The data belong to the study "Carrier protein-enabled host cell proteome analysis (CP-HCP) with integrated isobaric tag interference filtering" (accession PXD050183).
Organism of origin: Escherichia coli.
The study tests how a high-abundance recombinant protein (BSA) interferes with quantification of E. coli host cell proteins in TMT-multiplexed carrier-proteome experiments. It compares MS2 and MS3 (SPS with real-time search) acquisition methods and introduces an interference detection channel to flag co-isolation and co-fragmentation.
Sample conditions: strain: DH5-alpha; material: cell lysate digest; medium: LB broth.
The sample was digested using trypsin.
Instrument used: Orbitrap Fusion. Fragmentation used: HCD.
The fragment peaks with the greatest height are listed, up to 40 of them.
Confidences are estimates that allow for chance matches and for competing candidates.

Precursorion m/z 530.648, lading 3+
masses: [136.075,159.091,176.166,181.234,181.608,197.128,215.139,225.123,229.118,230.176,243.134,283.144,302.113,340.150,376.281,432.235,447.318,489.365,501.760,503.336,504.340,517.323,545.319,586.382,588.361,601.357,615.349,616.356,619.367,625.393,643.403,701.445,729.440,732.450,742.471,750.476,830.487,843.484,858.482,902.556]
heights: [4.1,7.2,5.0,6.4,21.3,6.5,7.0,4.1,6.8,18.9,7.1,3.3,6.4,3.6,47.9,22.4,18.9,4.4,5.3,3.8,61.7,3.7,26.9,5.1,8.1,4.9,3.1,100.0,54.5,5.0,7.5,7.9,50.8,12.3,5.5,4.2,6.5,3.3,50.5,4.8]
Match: (+229.16)-SDLALELDGAK(+229.16)
Probability: 99%
Competing matches: none
Formula: C64[13C]8H122N14[15N]2O23
Theoretical neutral mass: 1588.9078 Da
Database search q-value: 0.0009
Neutral mass: 1588.922 Da
Peak annotations:
376.281: y1
432.235: b2
447.318: y2
504.340: y3
517.323: a3
545.319: b3
588.361: a4
601.357: y4-18
616.356: b4
619.367: y4
701.445: a5
729.440: b5
732.450: y5
830.487: a6
843.484: y6-18
858.482: b6